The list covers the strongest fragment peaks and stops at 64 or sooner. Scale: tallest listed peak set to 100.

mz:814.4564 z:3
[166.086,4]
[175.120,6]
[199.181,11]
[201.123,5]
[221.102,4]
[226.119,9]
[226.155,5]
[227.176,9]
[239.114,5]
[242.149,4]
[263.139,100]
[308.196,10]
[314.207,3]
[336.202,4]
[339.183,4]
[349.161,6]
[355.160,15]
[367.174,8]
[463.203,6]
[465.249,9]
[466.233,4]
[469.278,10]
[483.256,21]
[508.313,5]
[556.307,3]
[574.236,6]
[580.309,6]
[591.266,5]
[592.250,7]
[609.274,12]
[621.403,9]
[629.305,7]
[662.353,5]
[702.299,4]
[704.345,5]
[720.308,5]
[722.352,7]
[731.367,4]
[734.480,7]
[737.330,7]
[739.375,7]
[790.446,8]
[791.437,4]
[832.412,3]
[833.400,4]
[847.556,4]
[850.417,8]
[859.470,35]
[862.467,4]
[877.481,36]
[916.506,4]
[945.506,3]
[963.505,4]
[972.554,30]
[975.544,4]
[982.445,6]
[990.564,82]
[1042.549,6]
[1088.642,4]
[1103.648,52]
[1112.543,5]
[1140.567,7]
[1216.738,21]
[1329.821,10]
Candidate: KPQEPPISLLLLLQNQHTQPF - 99%
Monoisotopic mass: 2440.3478 Da
Matched intensity: 78%
Bonds covered: 13 of 20
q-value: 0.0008
Taxon: Homo sapiens
Cleavage: one end was not made by the enzyme
Order not fixed by the main ion series: K1-P2, Q3-E4, L13-Q16, H17-Q19
Assignments: 263.139 [y2], 990.564 [b9], 1103.648 [b10], 877.481 [b8], 859.470 [b8-H2O], 972.554 [b9-H2O], 483.256 [b4], 1216.738 [b11], 355.160 [internal PQE], 199.181 [internal LL-CO], 1329.821 [b12], 469.278 [internal LLQN], 308.196 [internal PPI], 227.176 [internal LL], 465.249 [b4-H2O], 226.119 [internal PQ], 367.174 [internal QHT], 790.446 [b7], 629.305 [y5], 349.161 [internal QHT-H2O], 580.309 [b5], 982.445 [y8-NH3], 662.353 [internal PQEPPI], 226.155 [b2], 1112.543 [y9], 508.313 [internal PPISL], 201.123 [internal IS], 239.114 [internal HT], 466.233 [b4-NH3], 242.149 [internal LQ], 221.102 [internal HT-H2O], 339.183 [b6(2+)], 336.202 [b3-H2O], 166.086 [y1], 314.207 [internal ISL]

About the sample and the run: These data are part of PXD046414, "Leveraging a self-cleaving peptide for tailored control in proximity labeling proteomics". Material from Homo sapiens was analysed. Recorded for this sample: material: cells; extract: streptavidin pull-down of biotinylated proteins. Enzyme: trypsin. The data come from Q Exactive HF. Where isotope peaks gave a fragment's charge, it was converted to its singly charged m/z.